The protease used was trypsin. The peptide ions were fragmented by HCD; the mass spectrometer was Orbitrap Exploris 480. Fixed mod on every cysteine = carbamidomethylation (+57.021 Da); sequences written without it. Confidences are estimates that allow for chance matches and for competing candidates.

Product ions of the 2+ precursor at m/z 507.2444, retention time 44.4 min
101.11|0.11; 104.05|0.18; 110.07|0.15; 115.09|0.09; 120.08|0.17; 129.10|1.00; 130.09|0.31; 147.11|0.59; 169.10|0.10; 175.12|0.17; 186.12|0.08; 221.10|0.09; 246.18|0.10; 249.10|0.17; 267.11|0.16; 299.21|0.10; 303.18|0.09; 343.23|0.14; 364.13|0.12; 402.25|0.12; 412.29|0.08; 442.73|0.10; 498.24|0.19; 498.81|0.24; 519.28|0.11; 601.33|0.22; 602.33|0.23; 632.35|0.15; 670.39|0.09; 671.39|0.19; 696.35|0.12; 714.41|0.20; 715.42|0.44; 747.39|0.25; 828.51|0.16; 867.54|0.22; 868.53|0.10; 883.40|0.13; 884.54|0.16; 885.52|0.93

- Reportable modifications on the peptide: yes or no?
  No, nothing to report.

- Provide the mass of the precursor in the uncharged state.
  First m/z − 1.00728, then × 2: 1012.474 Da.

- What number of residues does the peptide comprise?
  Number of residues: 9.

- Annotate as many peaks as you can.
  147.11 = y1 +K, 519.28 = y5, 632.35 = y6 +L, 747.39 = y7 +D, 442.73 = y8²⁺ +H, 267.11 = b2 +EH, 129.10 = y1-H2O, 130.09 = y1-NH3, 249.10 = b2-H2O, 364.13 = b3-H2O, 101.11 = imm. K, 110.07 = imm. H

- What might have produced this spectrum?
  1. EHDLAETAK (confidence 0.90)

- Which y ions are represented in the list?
  y1, y5, y6, y7 and y8.

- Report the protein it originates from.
  Phosphoglycerate kinase (pgk, Q1MC31, Rhizobium johnstonii), residues 241 to 249 (shared; other genes: 2).

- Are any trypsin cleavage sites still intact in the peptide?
  The peptide contains none.